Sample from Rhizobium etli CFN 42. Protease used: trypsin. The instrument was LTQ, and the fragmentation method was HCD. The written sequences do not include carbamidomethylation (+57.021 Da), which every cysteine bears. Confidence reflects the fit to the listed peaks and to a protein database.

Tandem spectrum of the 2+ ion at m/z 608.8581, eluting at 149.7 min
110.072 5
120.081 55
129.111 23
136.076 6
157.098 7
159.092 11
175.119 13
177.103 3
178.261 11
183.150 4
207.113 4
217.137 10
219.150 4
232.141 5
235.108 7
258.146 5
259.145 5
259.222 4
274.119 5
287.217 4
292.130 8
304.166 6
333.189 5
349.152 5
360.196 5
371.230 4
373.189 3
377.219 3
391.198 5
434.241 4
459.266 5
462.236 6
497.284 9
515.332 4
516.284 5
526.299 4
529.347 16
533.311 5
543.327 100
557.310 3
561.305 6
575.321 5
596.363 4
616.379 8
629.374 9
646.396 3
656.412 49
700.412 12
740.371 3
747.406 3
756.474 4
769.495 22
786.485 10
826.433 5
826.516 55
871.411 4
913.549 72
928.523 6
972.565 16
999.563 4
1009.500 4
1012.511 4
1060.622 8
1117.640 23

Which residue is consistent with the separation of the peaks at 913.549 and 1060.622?
The gap amounts to 147.073; the matching residue is phenylalanine (F) at residue mass 147.068.

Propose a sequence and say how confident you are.
1) VGFSGLLPLGTR (99%)

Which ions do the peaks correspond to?
120.081,immonium F
157.098,b(2)
175.119,y(1)
207.113,int FS-CO
235.108,int FS
258.146,int SGL
274.119,int GFS-H2O
292.130,int GFS
304.166,b(3)
333.189,y(3)
349.152,int GFSG
371.230,int SGLL
373.189,b(4)-H2O
391.198,b(4)
526.299,y(5)-NH3
533.311,a(6)
543.327,y(5)
561.305,b(6)
656.412,y(6)
769.495,y(7)
826.516,y(8)
913.549,y(9)
1060.622,y(10)
1117.640,y(11)

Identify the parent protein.
Thymidine phosphorylase (deoA, Q2KDR8), residues 378 to 389.

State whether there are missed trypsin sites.
It has none.

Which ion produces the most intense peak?
At m/z 543.327: y(5), corresponding to the last 5 residues (PLGTR), charge 1+.

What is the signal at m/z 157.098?
The signal at m/z 157.098 corresponds to b(2), namely the first 2 residues (VG), charge 1+.